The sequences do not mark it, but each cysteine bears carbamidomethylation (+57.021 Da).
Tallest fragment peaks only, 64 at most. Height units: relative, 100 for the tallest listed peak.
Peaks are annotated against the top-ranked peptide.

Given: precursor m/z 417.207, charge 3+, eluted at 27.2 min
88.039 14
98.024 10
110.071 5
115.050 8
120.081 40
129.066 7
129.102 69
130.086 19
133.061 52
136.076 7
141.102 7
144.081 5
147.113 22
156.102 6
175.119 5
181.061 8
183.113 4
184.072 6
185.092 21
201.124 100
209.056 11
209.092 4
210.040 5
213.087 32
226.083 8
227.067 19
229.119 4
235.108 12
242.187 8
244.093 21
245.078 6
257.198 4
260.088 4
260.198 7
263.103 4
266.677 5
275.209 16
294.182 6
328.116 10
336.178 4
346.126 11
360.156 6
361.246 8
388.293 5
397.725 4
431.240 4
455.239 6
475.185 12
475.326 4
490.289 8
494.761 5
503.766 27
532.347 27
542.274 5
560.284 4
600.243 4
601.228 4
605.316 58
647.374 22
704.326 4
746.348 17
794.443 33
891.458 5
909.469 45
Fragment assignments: y1 (147.113); y2 (275.209); y3 (388.293); y4 (475.326); y5 (532.347); y5++ (266.677); y6 (647.374); y7 (794.443); y7++ (397.725); y8 (909.469); y8++ (455.239); y9++ (503.766); y9+++ (336.178); b2 (244.093); y1-H2O (129.102); y1-NH3 (130.086); y2-H2O (257.198); y8-H2O (891.458); y9-H2O++ (494.761); b2-H2O (226.083); b2-NH3 (227.067); a1 (88.039); internal DGS (260.088); internal PDF (360.156); internal PDFD (475.185); imm F (120.081)
Interpretation: DQPDFDGSLKK
ID confidence: 0.99
Mods: none | Chemical formula: C54H84N14O20 | Monoisotopic mass: 1248.5986 Da | Backbone bonds with an ion: 9 of 10 | Species: Pisum sativum

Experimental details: The sample originates from Lathyrus oleraceus. Sample details: material: chloroplast membrane fraction; extract: sucrose gradient membrane fraction, in-gel tryptic digest. Digested with trypsin. Instrument for these spectra: Orbitrap Eclipse.